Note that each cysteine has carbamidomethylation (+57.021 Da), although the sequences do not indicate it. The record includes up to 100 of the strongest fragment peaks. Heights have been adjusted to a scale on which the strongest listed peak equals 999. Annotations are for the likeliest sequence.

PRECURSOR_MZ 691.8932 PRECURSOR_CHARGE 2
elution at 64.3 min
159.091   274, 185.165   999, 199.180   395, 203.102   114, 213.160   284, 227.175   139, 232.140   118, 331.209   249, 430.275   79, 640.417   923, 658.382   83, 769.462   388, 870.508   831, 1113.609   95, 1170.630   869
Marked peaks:
m/z 185.17: a2
m/z 640.42: y6
m/z 1170.63: y11
m/z 870.51: y8
m/z 769.46: y7
m/z 213.16: b2
m/z 159.09: imm. W
m/z 331.21: y3
m/z 232.14: y2
m/z 1113.61: y10
m/z 430.28: y4
Rank 1: LVGGWTEPIVVGR
Estimated probability: 99%
Monoisotopic mass: 1381.7718 Da; Precursor error: +0.0 ppm; Matched intensity: 87%; Backbone bonds with an ion: 8 of 12; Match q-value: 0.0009; Precursor neutral mass: 1381.772 Da; Residues whose order the peaks leave open: L1-V2, G4-W5, P8-I9, G12-R13

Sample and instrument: Sample conditions: organism: Medusavirus; material: purified virus particles; extract: whole virion proteins, tryptic digest; genome: AP018495. The sample was digested using trypsin. Acquisition was done on Q Exactive Plus.